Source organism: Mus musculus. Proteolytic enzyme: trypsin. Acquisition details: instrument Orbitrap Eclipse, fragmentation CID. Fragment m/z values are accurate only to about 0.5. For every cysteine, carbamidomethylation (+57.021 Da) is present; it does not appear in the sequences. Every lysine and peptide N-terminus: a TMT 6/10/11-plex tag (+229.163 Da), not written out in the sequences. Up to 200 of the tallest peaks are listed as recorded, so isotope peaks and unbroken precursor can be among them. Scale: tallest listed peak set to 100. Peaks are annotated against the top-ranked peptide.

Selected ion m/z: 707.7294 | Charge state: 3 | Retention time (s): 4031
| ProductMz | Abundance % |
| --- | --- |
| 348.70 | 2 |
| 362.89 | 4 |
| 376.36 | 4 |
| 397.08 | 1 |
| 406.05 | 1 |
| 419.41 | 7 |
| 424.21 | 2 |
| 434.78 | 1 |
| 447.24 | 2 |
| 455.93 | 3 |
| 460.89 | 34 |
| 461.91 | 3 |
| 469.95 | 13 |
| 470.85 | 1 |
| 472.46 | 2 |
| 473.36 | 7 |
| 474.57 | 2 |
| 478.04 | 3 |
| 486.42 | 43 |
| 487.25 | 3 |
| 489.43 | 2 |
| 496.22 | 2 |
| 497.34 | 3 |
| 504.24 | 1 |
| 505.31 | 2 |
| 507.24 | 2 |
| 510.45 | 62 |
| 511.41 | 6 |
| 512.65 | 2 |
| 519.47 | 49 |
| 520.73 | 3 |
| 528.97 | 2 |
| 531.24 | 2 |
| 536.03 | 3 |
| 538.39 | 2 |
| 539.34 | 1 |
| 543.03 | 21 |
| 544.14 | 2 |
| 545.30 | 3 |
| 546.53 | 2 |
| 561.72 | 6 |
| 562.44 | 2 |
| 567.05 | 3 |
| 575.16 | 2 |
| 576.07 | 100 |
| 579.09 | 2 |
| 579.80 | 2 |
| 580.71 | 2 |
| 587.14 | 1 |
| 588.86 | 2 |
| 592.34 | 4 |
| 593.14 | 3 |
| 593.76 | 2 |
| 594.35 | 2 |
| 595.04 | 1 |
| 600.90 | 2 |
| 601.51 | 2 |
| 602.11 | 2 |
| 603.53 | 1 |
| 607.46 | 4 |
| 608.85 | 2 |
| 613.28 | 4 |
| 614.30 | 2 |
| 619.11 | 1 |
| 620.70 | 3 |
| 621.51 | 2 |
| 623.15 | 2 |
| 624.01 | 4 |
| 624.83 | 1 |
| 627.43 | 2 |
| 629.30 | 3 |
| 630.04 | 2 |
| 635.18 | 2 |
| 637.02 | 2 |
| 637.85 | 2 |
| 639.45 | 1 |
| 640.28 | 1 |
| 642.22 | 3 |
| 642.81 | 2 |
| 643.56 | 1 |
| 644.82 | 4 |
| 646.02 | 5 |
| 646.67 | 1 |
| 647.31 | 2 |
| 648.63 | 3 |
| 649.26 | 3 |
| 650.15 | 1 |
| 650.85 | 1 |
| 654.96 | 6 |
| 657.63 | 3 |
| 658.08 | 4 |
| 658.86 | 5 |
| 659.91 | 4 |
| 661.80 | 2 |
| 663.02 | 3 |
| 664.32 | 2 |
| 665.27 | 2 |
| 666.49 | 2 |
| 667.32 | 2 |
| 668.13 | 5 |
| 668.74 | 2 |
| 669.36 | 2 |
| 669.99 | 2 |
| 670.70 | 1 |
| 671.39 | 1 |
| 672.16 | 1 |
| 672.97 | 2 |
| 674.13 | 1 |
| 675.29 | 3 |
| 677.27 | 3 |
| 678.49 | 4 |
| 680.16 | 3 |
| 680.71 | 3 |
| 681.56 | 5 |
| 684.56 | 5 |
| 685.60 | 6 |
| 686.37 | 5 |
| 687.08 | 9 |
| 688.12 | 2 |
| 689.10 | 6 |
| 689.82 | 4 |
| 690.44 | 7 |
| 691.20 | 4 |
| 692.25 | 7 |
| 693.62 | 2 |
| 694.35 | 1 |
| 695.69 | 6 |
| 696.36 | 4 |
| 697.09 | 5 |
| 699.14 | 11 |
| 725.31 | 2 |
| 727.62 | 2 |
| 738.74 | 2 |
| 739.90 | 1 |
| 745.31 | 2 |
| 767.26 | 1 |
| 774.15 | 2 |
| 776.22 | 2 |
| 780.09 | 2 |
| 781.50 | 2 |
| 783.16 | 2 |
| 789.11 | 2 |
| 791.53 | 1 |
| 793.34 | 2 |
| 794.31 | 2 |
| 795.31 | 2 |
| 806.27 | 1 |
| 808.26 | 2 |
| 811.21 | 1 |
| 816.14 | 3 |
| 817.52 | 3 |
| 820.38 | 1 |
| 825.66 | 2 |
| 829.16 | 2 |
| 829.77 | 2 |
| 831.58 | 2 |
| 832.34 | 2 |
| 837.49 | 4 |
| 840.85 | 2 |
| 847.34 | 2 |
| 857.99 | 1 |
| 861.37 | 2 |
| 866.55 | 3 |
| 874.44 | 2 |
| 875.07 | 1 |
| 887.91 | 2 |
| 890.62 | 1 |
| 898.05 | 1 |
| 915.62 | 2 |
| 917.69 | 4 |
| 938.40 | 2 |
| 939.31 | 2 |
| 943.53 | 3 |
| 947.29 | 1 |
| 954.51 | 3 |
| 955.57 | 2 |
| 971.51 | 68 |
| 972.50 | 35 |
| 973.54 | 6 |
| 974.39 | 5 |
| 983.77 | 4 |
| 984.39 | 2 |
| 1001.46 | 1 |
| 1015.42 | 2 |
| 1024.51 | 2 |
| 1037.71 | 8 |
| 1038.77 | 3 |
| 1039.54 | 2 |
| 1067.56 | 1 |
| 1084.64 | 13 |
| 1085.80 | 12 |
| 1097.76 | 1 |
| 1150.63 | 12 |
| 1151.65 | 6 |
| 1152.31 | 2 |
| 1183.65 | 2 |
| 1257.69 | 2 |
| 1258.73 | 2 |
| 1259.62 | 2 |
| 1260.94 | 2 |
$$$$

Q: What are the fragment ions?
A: 545.30 y5, 874.44 y8 +NNT, 971.51 y9 +P, 486.42 y9++, 1084.64 y10 +L, 543.03 y10++, 1183.65 y11 +V, 699.14 y13++ +LT, 424.21 b2 +HG, 837.49 b5 +WNL, 469.95 b6++ +T, 1037.71 b7 +V, 519.47 b7++, 1150.63 b8 +L, 576.07 b8++, 972.50 y9 isotope, 1038.77 b7 isotope, 1151.65 b8 isotope

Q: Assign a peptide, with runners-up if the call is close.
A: HGWNLTVLPNNTGSILR
Posterior probability: 99%

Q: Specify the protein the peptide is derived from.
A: Protein Jumonji (Jarid2, Q62315), residues 886 to 902.

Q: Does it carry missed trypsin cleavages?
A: Zero.